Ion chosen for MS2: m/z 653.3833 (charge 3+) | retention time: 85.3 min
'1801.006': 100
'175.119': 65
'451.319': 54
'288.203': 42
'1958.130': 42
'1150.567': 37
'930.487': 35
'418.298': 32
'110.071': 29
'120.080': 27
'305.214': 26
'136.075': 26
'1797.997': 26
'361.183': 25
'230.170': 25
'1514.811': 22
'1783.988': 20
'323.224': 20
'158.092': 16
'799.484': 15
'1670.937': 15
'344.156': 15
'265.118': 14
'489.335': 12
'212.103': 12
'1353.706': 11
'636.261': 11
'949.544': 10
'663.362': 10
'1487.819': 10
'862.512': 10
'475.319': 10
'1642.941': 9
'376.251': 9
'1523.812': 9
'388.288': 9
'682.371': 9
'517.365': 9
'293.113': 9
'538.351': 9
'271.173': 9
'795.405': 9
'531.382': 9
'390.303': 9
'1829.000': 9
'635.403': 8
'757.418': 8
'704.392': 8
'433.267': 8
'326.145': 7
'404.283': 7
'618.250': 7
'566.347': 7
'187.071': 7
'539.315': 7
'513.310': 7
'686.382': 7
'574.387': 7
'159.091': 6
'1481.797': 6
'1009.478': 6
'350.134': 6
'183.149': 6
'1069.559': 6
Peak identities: 175.119: y1, 288.203: y2, 704.392: y6, 930.487: y8, 418.298: b1, 489.335: b2, 1670.937: b13, 158.092: y1-NH3, 271.173: y2-NH3, 686.382: y6-H2O, 1069.559: y9-NH3, 1353.706: y12-NH3, 1523.812: y14-NH3, 390.303: a1, 1642.941: a13, 1958.130: p, 305.214: tag ion
Peptide call: (tmtpro)-LAVGNIRPESLSEIR, probability 90%
PTMs: a TMTpro tag on the N-terminus
Calculated monoisotopic mass: 1957.1281 Da
Precursor error: -0.0 ppm
Backbone bonds with an ion: 6 of 14
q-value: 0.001
Observed mass: 1957.128 Da
Residues whose order the peaks leave open: V3-R7, P8-E9, S10-E13

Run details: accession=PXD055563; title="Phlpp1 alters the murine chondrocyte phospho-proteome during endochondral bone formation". Species of origin: Mus musculus. Sample details: material: chondrocytes; extract: total protein (unenriched); fraction: 09. The digesting enzyme was trypsin. The data come from Orbitrap Fusion Lumos.